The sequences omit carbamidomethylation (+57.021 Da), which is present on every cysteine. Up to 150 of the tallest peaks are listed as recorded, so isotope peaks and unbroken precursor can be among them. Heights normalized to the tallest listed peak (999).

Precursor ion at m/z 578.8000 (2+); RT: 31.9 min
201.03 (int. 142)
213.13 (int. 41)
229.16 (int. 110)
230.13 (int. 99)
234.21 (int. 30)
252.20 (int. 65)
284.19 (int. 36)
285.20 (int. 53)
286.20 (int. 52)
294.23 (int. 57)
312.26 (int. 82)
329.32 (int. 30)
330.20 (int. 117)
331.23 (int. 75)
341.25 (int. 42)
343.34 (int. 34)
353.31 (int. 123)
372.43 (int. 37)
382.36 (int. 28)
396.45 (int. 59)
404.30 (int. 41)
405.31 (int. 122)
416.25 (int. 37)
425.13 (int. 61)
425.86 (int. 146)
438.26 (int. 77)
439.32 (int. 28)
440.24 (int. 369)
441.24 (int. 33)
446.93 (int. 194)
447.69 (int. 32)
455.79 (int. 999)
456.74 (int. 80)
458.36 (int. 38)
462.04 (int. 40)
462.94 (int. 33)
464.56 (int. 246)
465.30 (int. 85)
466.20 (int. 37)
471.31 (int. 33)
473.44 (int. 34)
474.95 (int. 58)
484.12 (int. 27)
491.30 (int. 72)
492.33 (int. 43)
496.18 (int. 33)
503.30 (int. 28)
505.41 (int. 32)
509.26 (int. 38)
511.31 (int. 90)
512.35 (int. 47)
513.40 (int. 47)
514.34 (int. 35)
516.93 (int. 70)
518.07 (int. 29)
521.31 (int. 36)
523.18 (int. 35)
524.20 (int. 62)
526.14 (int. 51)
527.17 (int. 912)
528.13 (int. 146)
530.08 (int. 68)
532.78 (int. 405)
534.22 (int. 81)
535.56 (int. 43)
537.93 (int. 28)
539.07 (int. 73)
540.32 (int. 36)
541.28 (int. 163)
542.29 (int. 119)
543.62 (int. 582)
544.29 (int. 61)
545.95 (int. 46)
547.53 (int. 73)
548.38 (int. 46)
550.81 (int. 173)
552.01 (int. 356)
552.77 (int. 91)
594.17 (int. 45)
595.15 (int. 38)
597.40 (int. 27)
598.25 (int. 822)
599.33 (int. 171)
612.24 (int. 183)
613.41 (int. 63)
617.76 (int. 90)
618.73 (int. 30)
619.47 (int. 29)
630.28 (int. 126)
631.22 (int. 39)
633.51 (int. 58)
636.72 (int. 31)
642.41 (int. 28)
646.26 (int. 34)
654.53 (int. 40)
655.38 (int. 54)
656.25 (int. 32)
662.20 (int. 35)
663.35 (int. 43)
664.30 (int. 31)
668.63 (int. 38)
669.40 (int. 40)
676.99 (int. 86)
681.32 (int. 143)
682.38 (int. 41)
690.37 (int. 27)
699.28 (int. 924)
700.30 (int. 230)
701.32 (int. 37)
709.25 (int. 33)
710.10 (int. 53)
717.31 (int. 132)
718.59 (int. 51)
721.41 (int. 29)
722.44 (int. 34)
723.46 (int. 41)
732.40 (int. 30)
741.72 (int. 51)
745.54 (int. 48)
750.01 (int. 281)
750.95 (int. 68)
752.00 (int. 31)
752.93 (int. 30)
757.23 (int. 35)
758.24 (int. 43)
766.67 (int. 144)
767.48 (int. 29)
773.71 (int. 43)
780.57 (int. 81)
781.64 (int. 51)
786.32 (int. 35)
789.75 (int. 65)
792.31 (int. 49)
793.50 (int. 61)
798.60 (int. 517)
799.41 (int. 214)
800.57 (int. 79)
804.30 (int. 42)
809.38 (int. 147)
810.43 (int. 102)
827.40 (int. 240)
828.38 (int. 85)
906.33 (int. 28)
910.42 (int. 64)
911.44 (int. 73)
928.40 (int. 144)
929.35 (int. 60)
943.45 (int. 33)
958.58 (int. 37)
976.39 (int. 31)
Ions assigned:
- 201.03: a2
- 229.16: b2
- 252.20: y2
- 330.20: b3
- 440.24: y4
- 455.79: y9-H2O^2
- 527.17: y5
- 528.13: y5 13C
- 541.28: b5-H2O
- 598.25: y6
- 599.33: y6 13C
- 612.24: b6-H2O
- 613.41: b6-H2O 13C
- 630.28: b6
- 631.22: b6 13C
- 681.32: y7-H2O
- 699.28: y7
- 700.30: y7 13C
- 717.31: b7
- 786.32: b8-H2O
- 804.30: b8
- 809.38: y8-H2O
- 827.40: y8
- 828.38: y8 13C
- 910.42: y9-H2O
- 928.40: y9
- 929.35: y9 13C
- 976.39: b10
Putative peptide: DLTQTASSTAR(+6)
Posterior probability: 0.99
Formula: C39[13C]6H79N15O20
Calculated monoisotopic mass: 1155.5827 Da
Precursor error: +2.4 ppm
Matched intensity: 43%
Cleavages seen: 9 of 10
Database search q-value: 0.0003
Protein match: Myoferlin (MYOF, Q9NZM1)
Observed mass: 1155.585 Da
Order taken from the database: D1-L2

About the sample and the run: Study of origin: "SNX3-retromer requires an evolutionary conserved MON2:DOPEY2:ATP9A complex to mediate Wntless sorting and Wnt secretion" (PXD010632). Organism: Homo sapiens. The sample: strain: RPE-1; material: cell lysate; extract: GFP nanotrap immunoprecipitation; silac channels: GFP (light), GFP-SNX3 (medium), GFP-SNX12 (heavy). Protease: trypsin. Mass spectrometer LTQ Orbitrap Velos, fragmentation CID. Fragment tolerance: 0.5 m/z.